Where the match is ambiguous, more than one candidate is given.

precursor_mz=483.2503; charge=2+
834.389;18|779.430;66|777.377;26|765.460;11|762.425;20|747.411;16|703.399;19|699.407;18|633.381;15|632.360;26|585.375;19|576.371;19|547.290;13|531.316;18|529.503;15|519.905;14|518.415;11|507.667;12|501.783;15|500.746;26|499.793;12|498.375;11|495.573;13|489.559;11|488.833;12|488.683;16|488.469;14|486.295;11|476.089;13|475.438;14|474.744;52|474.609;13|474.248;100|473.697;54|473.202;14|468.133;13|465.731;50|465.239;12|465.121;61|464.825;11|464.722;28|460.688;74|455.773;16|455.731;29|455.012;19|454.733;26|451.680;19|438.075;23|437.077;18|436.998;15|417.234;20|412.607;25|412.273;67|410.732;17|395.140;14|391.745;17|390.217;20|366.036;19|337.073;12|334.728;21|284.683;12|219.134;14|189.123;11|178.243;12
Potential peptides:
* GEFTKDVGL | 99%
Modifications: none
Formula: C43H68N10O15
Calculated mass: 964.4866 Da
Mass error: -0.5 ppm
Species: Homo sapiens
Observed mass: 964.486 Da
Residues whose order the peaks leave open: K5-V7
Peaks accounted for:
834.389;18 "b8"|779.430;66 "y7"|777.377;26 "b7"|765.460;11 "unassigned"|762.425;20 "unassigned"|747.411;16 "unassigned"|703.399;19 "unassigned"|699.407;18 "unassigned"|633.381;15 "unassigned"|632.360;26 "y6"|585.375;19 "unassigned"|576.371;19 "unassigned"|547.290;13 "unassigned"|531.316;18 "y5"|529.503;15 "unassigned"|519.905;14 "unassigned"|518.415;11 "unassigned"|507.667;12 "unassigned"|501.783;15 "unassigned"|500.746;26 "unassigned"|499.793;12 "unassigned"|498.375;11 "unassigned"|495.573;13 "unassigned"|489.559;11 "unassigned"|488.833;12 "unassigned"|488.683;16 "unassigned"|488.469;14 "unassigned"|486.295;11 "unassigned"|476.089;13 "unassigned"|475.438;14 "unassigned"|474.744;52 "prec-17^2+"|474.609;13 "unassigned"|474.248;100 "prec-18^2+"|473.697;54 "unassigned"|473.202;14 "unassigned"|468.133;13 "unassigned"|465.731;50 "unassigned"|465.239;12 "unassigned"|465.121;61 "unassigned"|464.825;11 "unassigned"|464.722;28 "unassigned"|460.688;74 "unassigned"|455.773;16 "unassigned"|455.731;29 "unassigned"|455.012;19 "unassigned"|454.733;26 "y8^2+"|451.680;19 "unassigned"|438.075;23 "unassigned"|437.077;18 "unassigned"|436.998;15 "unassigned"|417.234;20 "unassigned"|412.607;25 "unassigned"|412.273;67 "unassigned"|410.732;17 "unassigned"|395.140;14 "unassigned"|391.745;17 "unassigned"|390.217;20 "y7^2+"|366.036;19 "unassigned"|337.073;12 "unassigned"|334.728;21 "unassigned"|284.683;12 "unassigned"|219.134;14 "unassigned"|189.123;11 "y2"|178.243;12 "unassigned"

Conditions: Taxon: Homo sapiens. Sample details: material: kidney tumor tissue; clinical group: clear cell renal cell carcinoma. No protease digestion was performed before the peptides were measured. Mass spectrometer: LTQ Orbitrap. Fragmentation method: CID.